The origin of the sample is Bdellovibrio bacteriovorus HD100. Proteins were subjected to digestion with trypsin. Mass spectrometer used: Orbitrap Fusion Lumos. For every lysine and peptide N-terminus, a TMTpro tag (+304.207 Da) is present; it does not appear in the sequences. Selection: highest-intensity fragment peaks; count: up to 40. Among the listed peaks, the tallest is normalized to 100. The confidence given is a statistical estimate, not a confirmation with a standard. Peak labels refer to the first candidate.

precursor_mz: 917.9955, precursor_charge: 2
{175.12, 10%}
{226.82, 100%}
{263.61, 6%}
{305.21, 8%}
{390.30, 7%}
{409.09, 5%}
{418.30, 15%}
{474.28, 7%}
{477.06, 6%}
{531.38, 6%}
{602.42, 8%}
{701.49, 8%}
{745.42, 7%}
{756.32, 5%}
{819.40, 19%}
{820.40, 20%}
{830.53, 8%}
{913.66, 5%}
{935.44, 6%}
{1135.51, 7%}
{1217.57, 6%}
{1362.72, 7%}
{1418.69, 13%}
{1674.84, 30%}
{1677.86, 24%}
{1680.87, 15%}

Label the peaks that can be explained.
y6 isotope 820.40
y6 819.40
b1 418.30
y1 175.12
b4 701.49
intact tag 305.21
b5 830.53
b3 602.42
a1 390.30
y3 474.28
b2 531.38

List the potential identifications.
1. LLAVEADSEEWIR (very high, 99%)

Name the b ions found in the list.
b1, b2, b3, b4 and b5.

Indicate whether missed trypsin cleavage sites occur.
None present.